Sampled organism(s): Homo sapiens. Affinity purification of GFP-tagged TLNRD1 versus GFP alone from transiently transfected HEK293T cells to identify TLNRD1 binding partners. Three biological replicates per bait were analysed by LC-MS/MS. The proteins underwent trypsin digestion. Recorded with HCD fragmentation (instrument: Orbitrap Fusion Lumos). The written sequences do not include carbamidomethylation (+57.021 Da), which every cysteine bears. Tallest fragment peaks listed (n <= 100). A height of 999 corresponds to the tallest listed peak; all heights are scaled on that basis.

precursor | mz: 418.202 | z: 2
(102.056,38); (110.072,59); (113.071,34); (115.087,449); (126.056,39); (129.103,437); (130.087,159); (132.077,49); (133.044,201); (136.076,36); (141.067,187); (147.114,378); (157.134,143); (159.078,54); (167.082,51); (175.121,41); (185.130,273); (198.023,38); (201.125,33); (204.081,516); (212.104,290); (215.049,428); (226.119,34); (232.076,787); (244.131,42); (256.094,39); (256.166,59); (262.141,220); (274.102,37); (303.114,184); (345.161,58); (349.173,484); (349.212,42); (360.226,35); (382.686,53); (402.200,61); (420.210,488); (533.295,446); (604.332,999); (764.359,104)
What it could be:
* ACALASDK	0.99
Molecular formula: C33H58N10O13S
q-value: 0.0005
Protein: Talin rod domain-containing protein 1 (TLNRD1, Q9H1K6)
Protein's organism: Homo sapiens
Neutral mass: 834.389 Da
Fragment assignments: y1 at 147.114 | y2 at 262.141 | y3 at 349.173 | y4 at 420.210 | y5 at 533.295 | y6 at 604.332 | y7 at 764.359 | y7 2+ at 382.686 | b2 at 232.076 | b3 at 303.114 | y1-H2O at 129.103 | y1-NH3 at 130.087 | y2-H2O at 244.131 | y4-H2O at 402.200 | a2 at 204.081 | int(AS-H2O) at 141.067 | int(AL-CO) at 157.134 | int(AS) at 159.078 | int(AL) at 185.130 | int(ASD-H2O) at 256.094 | int(ALA) at 256.166 | int(ASD) at 274.102 | int(CAL) at 345.161 | immonium C(cam) at 133.044